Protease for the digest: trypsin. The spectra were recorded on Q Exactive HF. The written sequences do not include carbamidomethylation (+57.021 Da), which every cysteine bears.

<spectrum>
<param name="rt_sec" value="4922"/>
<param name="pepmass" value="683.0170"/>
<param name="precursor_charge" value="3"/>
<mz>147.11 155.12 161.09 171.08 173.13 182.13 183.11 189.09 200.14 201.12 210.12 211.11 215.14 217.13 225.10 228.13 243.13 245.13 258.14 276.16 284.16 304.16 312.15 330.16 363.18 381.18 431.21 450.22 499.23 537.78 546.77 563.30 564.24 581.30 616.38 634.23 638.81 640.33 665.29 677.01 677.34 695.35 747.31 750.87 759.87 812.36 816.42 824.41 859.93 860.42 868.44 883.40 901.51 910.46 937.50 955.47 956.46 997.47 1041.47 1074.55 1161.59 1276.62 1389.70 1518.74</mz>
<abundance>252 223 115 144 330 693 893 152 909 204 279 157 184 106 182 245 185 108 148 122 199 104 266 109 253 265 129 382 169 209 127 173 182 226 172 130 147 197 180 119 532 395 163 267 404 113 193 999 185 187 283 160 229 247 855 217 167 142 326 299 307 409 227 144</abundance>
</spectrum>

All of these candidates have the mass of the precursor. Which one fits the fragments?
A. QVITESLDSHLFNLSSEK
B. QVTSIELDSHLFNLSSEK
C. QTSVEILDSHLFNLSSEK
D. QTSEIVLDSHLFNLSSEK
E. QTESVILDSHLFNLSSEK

Answer: B
Matches among the b and y ions: 17 for A, 21 for B, 16 for C, 15 for D and 15 for E.

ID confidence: firm, 99%
Matched peaks: 824.41 y7 | 200.14 a2 | 183.11 int. VT-H2O | 937.50 y8 | 677.34 y6 | 1276.62 y11 | 759.87 y13++ | 695.35 y12++ | 450.22 y4 | 173.13 int. VT-CO | 1161.59 y10 | 1074.55 y9 | 868.44 b8-H2O | 210.12 b2-H2O | 750.87 y13-H2O++ | 312.15 b3-NH3 | 147.11 y1 | 910.46 y16++ | 228.13 b2 | 1389.70 y12 | 581.30 y10++ | 955.47 b9-H2O | 537.78 y9++ | 201.12 int. VT | 640.33 b6-H2O | 816.42 y14++ | 243.13 int. IE | 859.93 y15++ | 215.14 int. IE-CO | 225.10 int. SH | 563.30 y5 | 956.46 b9-NH3 | 211.11 b2-NH3 | 189.09 int. TS | 258.14 y2-H2O | 638.81 y11++ | 1518.74 y13 | 171.08 int. TS-H2O | 431.21 int. TSIE | 546.77 b10-H2O++ | 276.16 y2 | 677.01 precursor-H2O+++ | 161.09 int. TS-CO | 330.16 int. SIE